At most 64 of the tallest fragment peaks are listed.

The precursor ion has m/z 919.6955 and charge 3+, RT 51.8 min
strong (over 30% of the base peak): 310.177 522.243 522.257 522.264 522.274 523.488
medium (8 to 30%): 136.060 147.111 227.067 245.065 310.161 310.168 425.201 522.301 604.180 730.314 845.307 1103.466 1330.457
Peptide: READEEDEEEDEDDEDDGIPDYK
ID confidence: 0.60
Precursor neutral mass: 2756.065 Da
Peak labels:
* 147.111 = y1
* 310.177 = y2
* 425.201 = y3
* 522.257 = y4
* 730.314 = b6
* 1330.457 = b11-NH3

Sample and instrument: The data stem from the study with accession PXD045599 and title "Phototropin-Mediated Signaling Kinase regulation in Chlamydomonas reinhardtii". Sample source (organism): Chlamydomonas reinhardtii. Digestion protease: trypsin. Source instrument: TripleTOF 5600.